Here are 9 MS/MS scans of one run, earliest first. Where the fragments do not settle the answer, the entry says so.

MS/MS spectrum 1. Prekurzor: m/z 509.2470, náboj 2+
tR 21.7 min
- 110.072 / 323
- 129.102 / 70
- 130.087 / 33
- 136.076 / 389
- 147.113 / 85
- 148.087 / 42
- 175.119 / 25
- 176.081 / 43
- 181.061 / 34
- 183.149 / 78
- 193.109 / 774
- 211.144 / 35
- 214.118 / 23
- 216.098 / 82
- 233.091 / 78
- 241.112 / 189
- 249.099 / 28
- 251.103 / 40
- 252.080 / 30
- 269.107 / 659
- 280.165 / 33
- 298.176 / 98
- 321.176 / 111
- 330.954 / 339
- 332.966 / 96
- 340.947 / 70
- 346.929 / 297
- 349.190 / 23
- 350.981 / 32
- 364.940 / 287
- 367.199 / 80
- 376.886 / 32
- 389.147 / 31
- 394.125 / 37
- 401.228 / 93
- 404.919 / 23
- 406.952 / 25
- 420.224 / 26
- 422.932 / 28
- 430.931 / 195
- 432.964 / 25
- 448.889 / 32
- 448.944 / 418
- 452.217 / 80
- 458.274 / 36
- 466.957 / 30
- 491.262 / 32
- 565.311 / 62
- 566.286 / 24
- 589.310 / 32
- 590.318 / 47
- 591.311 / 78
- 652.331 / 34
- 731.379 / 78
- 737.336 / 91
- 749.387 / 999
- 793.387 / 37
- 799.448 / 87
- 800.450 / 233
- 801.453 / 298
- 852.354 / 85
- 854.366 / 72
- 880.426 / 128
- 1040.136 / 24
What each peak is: 147.11 -> y1 +K | 321.18 -> y3 +SS | 452.22 -> y4 +M | 565.31 -> y5 +L | 652.33 -> y6 +S | 749.39 -> y7 +P | 880.43 -> y8 +M | 269.11 -> b2 +HM | 129.10 -> y1-H2O | 130.09 -> y1-NH3 | 731.38 -> y7-H2O | 241.11 -> a2 | 280.17 -> internal PSL-H2O | 298.18 -> internal PSL | 110.07 -> imm(H)
Peptide: HMPSLMSSK
How sure: 0.99
Monoisotopic mass: 1016.4783 Da
Precursor mass error: +1.1 ppm
Source protein: Plasmalemma vesicle-associated protein (PLVAP, Q9BX97)
Taxon: Homo sapiens
Precursor neutral mass: 1016.479 Da

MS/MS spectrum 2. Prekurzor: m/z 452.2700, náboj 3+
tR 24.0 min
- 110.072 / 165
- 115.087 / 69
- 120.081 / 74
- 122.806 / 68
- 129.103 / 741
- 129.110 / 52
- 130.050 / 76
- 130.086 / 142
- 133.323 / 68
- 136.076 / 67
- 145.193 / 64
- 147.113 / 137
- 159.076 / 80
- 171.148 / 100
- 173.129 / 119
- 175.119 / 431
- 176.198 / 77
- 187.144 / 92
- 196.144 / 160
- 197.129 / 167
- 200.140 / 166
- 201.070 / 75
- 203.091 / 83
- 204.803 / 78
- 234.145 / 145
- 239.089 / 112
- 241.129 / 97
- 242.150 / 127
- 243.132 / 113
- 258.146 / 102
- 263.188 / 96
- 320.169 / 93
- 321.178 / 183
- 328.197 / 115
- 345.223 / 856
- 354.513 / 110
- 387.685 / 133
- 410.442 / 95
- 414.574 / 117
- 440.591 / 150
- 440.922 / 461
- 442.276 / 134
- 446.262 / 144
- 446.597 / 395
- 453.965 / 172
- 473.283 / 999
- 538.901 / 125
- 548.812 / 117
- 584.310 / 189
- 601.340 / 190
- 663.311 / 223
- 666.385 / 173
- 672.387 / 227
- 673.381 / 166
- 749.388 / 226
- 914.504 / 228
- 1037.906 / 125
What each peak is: 175.12 -> y1 +R | 345.22 -> y3 +IG | 473.28 -> y4 +Q | 601.34 -> y5 +Q | 328.20 -> y3-NH3 | 584.31 -> y5-NH3 | 446.60 -> p-NH3^3+
Peptide: KRERLAQQIGR
How sure: 0.90
Monoisotopic mass: 1353.7953 Da
Precursor mass error: -5.3 ppm
Precursor neutral mass: 1353.788 Da

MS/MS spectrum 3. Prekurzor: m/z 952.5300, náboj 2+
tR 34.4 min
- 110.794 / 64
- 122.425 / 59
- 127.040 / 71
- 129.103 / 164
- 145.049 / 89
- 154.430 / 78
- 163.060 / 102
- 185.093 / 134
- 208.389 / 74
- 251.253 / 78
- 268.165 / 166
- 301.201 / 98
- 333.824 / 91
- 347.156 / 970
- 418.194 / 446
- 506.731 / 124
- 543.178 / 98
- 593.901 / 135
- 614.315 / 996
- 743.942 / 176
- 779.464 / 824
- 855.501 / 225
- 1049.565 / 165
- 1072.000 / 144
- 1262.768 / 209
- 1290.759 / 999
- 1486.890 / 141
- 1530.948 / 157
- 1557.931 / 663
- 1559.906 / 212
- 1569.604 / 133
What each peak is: 347.16 -> y4 | 418.19 -> y5 +A | 614.32 -> y7 +PV | 1049.57 -> y12 | 855.50 -> b7 | 1290.76 -> b12 | 1486.89 -> b14 +PV | 743.94 -> b14^2+ | 1557.93 -> b15 +A | 779.46 -> b15^2+ | 1262.77 -> a12 | 185.09 -> internal PS | 268.17 -> internal GIP
Peptide: KILESQRPPAGIPVAPSSG
How sure: 0.60
Precursor neutral mass: 1903.045 Da

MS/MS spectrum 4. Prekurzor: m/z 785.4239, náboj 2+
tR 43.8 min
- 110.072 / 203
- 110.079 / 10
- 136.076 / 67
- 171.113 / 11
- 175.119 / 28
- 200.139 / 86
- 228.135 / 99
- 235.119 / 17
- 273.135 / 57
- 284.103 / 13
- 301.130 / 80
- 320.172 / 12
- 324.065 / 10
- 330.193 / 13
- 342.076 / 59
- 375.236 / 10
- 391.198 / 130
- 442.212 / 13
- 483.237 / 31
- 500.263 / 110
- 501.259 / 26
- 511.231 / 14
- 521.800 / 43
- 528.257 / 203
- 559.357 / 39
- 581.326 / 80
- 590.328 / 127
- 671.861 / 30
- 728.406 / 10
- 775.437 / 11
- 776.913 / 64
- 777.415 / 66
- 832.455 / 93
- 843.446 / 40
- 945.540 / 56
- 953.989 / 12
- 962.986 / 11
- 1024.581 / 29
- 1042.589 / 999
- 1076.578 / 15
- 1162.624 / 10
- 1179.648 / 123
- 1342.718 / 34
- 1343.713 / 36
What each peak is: 175.12 -> y1 +R | 375.24 -> y3 +SI | 559.36 -> y5 +LA | 775.44 -> y7 +SE | 832.46 -> y8 +G | 945.54 -> y9 +L | 1042.59 -> y10 +P | 521.80 -> y10^2+ | 1179.65 -> y11 +H | 590.33 -> y11^2+ | 1342.72 -> y12 +Y | 671.86 -> y12^2+ | 728.41 -> y13^2+ +L | 228.14 -> b2 +NL | 391.20 -> b3 +Y | 528.26 -> b4 +H | 1024.58 -> y10-H2O | 1162.62 -> y11-NH3 | 581.33 -> y11-H2O^2+ | 511.23 -> b4-NH3 | 777.42 -> b7-H2O | 200.14 -> a2 | 500.26 -> a4 | 776.91 -> p-NH3^2+ | 171.11 -> internal LG | 235.12 -> internal HP | 273.14 -> internal YH-CO | 301.13 -> internal YH | 110.07 -> imm(H) | 136.08 -> imm(Y) | 1343.71 -> y12 isotope
Peptide: NLYHPLGSELASIR
How sure: 0.99
Monoisotopic mass: 1568.8311 Da
Precursor mass error: +1.4 ppm
Source protein: Plasmalemma vesicle-associated protein (PLVAP, Q9BX97)
Taxon: Homo sapiens
Precursor neutral mass: 1568.833 Da

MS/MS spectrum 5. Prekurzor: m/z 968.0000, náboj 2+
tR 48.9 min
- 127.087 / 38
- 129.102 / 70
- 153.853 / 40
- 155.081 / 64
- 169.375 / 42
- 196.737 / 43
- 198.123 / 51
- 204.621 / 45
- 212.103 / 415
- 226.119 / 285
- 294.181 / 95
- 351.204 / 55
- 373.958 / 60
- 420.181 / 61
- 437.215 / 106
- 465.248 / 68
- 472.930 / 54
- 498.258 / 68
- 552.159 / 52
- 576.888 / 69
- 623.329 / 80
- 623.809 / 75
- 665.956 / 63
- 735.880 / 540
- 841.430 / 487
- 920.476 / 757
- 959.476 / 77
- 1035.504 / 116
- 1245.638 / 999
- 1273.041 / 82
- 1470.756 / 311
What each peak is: 294.18 -> y2 +FK | 920.48 -> y8 | 1035.50 -> y9 +D | 1245.64 -> y11 +PI | 623.33 -> y11^2+ | 1470.76 -> y13 +PQ | 735.88 -> y13^2+ | 841.43 -> y15^2+ +PN | 155.08 -> b2 +GP | 351.20 -> b4 +VP | 465.25 -> b5 +N | 129.10 -> y1-H2O | 127.09 -> a2 | 959.48 -> p-NH3^2+ | 198.12 -> internal PQ-CO | 212.10 -> internal PN | 226.12 -> internal PQ | 437.22 -> internal PNPQ | 498.26 -> internal PASLE
Peptide: GPVPNPQPIDPASLEEFK
How sure: 0.90
Monoisotopic mass: 1933.9785 Da
Precursor mass error: +3.6 ppm
Source protein: Plasmalemma vesicle-associated protein (PLVAP, Q9BX97)
Taxon: Homo sapiens
Precursor neutral mass: 1933.985 Da

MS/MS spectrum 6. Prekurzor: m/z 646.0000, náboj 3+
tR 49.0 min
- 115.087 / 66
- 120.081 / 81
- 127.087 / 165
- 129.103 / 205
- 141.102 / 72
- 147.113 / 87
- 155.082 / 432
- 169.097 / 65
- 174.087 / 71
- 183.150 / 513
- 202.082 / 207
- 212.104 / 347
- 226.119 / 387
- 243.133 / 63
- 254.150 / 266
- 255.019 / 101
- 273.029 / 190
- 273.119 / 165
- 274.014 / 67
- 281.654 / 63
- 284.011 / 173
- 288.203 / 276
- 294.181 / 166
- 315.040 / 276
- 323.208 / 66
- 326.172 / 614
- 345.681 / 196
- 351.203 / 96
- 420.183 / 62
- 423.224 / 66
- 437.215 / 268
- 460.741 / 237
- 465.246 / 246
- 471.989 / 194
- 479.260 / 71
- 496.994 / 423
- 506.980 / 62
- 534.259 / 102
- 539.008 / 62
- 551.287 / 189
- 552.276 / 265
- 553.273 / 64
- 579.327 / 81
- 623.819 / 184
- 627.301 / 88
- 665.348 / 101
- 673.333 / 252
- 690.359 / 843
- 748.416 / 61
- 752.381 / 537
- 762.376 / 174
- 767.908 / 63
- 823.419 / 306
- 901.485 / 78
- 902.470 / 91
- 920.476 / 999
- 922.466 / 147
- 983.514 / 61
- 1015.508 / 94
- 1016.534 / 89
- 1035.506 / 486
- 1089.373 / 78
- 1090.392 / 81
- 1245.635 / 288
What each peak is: 147.11 -> y1 +K | 294.18 -> y2 +F | 423.22 -> y3 +E | 665.35 -> y5 +LE | 752.38 -> y6 +S | 823.42 -> y7 +A | 920.48 -> y8 +P | 460.74 -> y8^2+ | 1035.51 -> y9 +D | 1245.64 -> y11 +PI | 155.08 -> b2 +GP | 254.15 -> b3 +V | 351.20 -> b4 +P | 465.25 -> b5 +N | 690.36 -> b7 +PQ | 129.10 -> y1-H2O | 534.26 -> y4-H2O | 902.47 -> y8-H2O | 673.33 -> b7-NH3 | 127.09 -> a2 | 323.21 -> a4 | 141.10 -> internal PA-CO | 169.10 -> internal PA | 212.10 -> internal PN | 226.12 -> internal PQ | 243.13 -> internal LE | 326.17 -> internal PID | 437.22 -> internal PNPQ | 551.29 -> internal PQPID | 627.30 -> internal PASLEE | 120.08 -> imm(F)
Peptide: GPVPNPQPIDPASLEEFK with an M+1 precursor
How sure: 0.90
Monoisotopic mass: 1933.9785 Da
Source protein: Plasmalemma vesicle-associated protein (PLVAP, Q9BX97)
Taxon: Homo sapiens
Precursor neutral mass: 1934.978 Da (M+1 peak)

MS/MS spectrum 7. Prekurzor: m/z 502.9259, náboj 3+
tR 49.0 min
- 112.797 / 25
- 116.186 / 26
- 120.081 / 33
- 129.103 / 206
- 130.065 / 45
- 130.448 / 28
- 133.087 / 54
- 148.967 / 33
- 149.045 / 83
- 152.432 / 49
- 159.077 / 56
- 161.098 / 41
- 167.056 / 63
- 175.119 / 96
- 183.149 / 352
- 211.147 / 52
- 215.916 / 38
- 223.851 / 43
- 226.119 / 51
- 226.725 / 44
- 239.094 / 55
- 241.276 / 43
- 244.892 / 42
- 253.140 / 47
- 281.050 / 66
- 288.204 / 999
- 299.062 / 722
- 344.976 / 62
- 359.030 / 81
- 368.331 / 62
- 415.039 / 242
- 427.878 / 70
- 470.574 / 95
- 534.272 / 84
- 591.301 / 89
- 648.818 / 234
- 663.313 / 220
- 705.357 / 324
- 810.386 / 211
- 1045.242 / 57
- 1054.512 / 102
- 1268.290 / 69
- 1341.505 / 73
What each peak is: 175.12 -> y1 +R | 288.20 -> y2 +L | 534.27 -> y4 +MD | 663.31 -> y5 +E | 810.39 -> y6 +F | 591.30 -> y9^2+ +KDK | 648.82 -> y10^2+ +D | 705.36 -> y11^2+ +L | 470.57 -> y11^3+ | 211.15 -> b2 +PL | 183.15 -> a2 | 120.08 -> imm(F)
Peptide: PLDKDKFEMDLR
How sure: 0.99
Monoisotopic mass: 1505.7548 Da
Precursor mass error: +0.7 ppm
Source protein: Plasmalemma vesicle-associated protein (PLVAP, Q9BX97)
Taxon: Homo sapiens
Precursor neutral mass: 1505.756 Da

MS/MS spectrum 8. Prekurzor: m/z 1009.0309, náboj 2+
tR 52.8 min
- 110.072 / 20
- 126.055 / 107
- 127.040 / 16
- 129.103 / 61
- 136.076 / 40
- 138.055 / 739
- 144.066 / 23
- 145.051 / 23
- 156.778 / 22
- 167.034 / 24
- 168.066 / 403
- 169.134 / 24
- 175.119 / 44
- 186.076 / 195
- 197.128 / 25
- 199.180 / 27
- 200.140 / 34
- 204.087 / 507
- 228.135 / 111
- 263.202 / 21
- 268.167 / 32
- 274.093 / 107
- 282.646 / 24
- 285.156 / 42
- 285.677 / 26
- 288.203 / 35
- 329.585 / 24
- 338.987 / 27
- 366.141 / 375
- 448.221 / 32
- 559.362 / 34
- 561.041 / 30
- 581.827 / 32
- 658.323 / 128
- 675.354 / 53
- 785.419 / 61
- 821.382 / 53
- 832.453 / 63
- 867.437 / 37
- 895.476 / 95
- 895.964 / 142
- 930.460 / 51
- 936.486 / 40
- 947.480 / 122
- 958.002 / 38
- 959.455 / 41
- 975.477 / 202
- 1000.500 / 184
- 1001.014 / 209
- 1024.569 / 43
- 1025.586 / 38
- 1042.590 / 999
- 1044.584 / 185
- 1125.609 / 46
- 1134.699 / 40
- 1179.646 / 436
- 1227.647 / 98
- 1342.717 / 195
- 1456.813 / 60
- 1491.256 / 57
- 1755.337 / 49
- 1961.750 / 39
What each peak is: 175.12 -> y1 +R | 288.20 -> y2 +I | 559.36 -> y5 +LAS | 832.45 -> y8 +GSE | 1042.59 -> y10 +PL | 1179.65 -> y11 +H | 1342.72 -> y12 +Y | 785.42 -> y14^2+ +NL | 895.48 -> y16^2+ +GY | 228.14 -> b2 +NL | 285.16 -> b3 +G | 448.22 -> b4 +Y | 675.35 -> b6 +NL | 975.48 -> b8 +YH | 1024.57 -> y10-H2O | 658.32 -> b6-NH3 | 821.38 -> b7-NH3 | 200.14 -> a2 | 947.48 -> a8 | 1000.50 -> p-NH3^2+ | 268.17 -> internal PLG | 110.07 -> imm(H) | 136.08 -> imm(Y)
Peptide: NLGYNLYHPLGSELASIR
How sure: 0.99
Monoisotopic mass: 2016.0429 Da
Precursor mass error: +2.2 ppm
Source protein: Plasmalemma vesicle-associated protein (PLVAP, Q9BX97)
Taxon: Homo sapiens
Precursor neutral mass: 2016.047 Da

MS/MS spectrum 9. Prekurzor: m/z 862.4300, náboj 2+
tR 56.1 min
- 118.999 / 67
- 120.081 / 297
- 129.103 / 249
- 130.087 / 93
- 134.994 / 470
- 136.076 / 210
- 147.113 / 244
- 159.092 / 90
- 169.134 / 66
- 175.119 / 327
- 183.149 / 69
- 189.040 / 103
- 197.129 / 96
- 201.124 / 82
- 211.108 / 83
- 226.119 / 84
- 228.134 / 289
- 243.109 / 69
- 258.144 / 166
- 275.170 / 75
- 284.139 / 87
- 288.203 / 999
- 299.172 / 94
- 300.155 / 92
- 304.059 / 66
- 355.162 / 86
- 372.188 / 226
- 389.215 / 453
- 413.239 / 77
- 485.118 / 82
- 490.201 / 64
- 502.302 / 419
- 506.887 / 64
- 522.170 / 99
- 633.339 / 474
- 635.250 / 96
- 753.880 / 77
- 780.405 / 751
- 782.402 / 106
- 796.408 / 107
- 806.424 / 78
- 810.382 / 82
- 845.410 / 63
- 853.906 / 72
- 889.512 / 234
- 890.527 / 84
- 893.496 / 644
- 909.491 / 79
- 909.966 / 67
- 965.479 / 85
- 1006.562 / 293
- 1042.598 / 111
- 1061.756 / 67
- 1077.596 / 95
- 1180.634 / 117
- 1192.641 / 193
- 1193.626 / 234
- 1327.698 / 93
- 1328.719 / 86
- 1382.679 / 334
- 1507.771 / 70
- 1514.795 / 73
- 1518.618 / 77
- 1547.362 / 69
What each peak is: 147.11 -> y1 +K | 275.17 -> y2 +Q | 389.22 -> y3 +N | 502.30 -> y4 +L | 633.34 -> y5 +M | 780.41 -> y6 +F | 893.50 -> y7 +L | 1006.56 -> y8 +L | 1077.60 -> y9 +A | 1192.64 -> y10 +D | 372.19 -> b3 +[Acetyl]-NKS | 129.10 -> y1-H2O | 130.09 -> y1-NH3 | 258.14 -> y2-NH3 | 355.16 -> b3-NH3 | 853.91 -> p-NH3^2+ | 228.13 -> internal LN | 243.11 -> internal NQ | 300.16 -> internal DAL | 413.24 -> internal DALL | 120.08 -> imm(F)
Peptide: [Acetyl]-NKSC[Carbamidomethyl]DALLFMLNQK
How sure: 0.98
Monoisotopic mass: 1722.8433 Da
Precursor mass error: +1.2 ppm
Source protein: Plasmalemma vesicle-associated protein (PLVAP, Q9BX97)
Taxon: Homo sapiens
Precursor neutral mass: 1722.845 Da

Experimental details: Sample: Homo sapiens. The experiment used HCD for fragmentation.